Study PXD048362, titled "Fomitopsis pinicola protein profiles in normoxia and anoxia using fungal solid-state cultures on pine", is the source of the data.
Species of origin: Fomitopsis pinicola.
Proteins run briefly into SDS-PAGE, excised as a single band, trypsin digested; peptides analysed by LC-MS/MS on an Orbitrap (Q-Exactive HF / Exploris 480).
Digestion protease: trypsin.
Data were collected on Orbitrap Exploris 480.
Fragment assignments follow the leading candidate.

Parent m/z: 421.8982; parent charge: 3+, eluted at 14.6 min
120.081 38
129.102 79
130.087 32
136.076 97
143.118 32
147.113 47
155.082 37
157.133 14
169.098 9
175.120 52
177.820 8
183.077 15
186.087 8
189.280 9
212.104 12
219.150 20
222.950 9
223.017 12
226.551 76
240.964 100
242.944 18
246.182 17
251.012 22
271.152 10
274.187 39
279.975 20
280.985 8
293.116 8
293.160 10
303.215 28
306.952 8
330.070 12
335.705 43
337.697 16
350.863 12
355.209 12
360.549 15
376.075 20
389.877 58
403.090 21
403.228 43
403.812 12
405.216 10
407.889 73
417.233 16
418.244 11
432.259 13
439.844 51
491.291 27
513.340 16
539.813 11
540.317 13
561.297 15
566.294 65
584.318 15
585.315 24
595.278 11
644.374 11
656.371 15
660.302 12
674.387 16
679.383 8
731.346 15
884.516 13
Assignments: 136.076 imm. Y, 175.120 y1, 271.152 b2, 274.187 y2, 293.160 b5²⁺, 403.228 y3, 566.294 y4, 585.315 b5, 679.383 y5
Likeliest peptide: NRKGELYEVR [very high]
Formula: C54H90N18O17; Cleavages seen: 6 of 9; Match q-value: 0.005; Observed mass: 1262.673 Da